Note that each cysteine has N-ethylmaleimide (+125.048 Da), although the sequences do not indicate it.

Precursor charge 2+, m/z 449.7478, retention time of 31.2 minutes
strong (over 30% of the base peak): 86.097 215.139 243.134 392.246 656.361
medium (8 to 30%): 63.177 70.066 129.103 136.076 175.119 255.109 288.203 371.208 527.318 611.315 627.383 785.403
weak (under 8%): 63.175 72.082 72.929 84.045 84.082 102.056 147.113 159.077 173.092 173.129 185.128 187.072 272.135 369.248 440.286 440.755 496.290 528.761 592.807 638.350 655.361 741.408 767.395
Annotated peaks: 185.128 y1+, 369.248 y3+, 440.286 y4+, 527.318 y5+, 656.361 y6+, 785.403 y7+, 243.134 b2+, 638.350 y6-H2O+, 767.395 y7-H2O+, 215.139 a2+, 159.077 SA internal, 84.045 imm(E-H2O), 86.097 imm(L/I), 102.056 imm(E)
Putative peptide: IEESAALR[Label:13C(6)15N(4)] (0.99)
PTMs: a heavy SILAC label on R8
Molecular formula: C31[13C]6H65N7[15N]4O14
Mass error: +1.7 ppm
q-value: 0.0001
From protein: Serine/threonine-protein phosphatase 2B catalytic subunit 3 (CanA-14F, Q9VXF1)
Taxon: Drosophila melanogaster
Stretches of unproven order: A6-L7

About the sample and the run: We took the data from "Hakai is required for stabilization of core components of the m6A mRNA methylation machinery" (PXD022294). Organism: Drosophila melanogaster. The proteins were cleaved with trypsin. Tandem mass spectra were obtained on Q Exactive Plus by means of HCD fragmentation.